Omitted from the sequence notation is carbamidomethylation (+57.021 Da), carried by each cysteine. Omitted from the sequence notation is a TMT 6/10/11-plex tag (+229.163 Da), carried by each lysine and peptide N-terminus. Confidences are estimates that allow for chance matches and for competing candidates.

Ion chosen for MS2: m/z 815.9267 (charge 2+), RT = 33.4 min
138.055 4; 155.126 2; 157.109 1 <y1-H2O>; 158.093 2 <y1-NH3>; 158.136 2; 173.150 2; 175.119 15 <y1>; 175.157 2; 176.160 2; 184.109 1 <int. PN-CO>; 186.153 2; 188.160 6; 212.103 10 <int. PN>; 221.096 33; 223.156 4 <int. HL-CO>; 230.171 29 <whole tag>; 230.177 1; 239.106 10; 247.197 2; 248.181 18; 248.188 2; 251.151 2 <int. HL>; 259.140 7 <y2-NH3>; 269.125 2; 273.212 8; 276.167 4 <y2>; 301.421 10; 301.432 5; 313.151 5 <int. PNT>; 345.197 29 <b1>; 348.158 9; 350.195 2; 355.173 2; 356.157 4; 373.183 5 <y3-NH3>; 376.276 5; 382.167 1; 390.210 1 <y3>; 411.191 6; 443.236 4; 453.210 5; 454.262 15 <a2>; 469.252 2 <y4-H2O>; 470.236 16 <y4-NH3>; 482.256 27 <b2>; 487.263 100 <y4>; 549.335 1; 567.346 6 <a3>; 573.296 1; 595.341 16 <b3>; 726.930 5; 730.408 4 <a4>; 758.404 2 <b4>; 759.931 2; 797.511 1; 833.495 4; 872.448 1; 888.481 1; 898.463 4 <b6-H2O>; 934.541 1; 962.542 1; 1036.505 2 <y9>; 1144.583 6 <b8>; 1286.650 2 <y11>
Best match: DHLYGTLDPNTR
Assignment confidence: near certain
PTMs: only the fixed ones
Chemical formula: C68[13C]4H112N19[15N]O23
Calculated monoisotopic mass: 1629.8314 Da
Precursor error: +4.6 ppm
Cleavages seen: 8 of 11
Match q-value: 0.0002
Stretches of unproven order: G5-D8

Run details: The origin of the sample is Mus musculus. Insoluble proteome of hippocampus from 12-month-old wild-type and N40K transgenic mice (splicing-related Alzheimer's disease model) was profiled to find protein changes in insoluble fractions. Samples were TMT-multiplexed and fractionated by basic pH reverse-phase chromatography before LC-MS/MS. Conditions of this sample: run type: fraction series; material: hippocampus; time: 12 months of age; extract: RIPA-insoluble fraction (8 M urea, 2% SDS); tmt mix: wild type and N40K transgenic; fraction: 36. The peptides result from digestion with trypsin. Fragmentation was carried out by HCD, with Q Exactive HF as the instrument.